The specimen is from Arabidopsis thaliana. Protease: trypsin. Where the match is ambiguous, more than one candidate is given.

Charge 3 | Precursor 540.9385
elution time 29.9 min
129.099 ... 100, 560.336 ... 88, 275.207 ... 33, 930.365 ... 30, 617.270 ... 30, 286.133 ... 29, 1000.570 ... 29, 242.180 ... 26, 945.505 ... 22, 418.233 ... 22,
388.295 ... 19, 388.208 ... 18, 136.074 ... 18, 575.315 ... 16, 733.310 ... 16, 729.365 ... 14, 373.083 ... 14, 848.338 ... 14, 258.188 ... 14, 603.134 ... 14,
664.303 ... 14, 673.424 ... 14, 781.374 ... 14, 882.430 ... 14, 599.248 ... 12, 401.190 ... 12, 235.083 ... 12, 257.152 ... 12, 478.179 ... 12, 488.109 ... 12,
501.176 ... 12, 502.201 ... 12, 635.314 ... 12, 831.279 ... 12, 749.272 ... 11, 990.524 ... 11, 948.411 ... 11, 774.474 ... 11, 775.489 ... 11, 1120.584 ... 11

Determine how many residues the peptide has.
14 residues.

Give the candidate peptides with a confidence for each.
VKC[Carbamidomethyl]NDDDTIGDLKK
Estimated confidence: 99%

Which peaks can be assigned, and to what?
275.207 y2, 388.295 y3, 560.336 y5, 673.424 y6, 774.474 y7, 388.208 b3, 617.270 b5, 930.365 b8-H2O

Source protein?
Ubiquitin-like protein 5 (UBL5, Q9FGZ9), residues 16 to 29.

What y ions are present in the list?
y2, y3, y5, y6 and y7.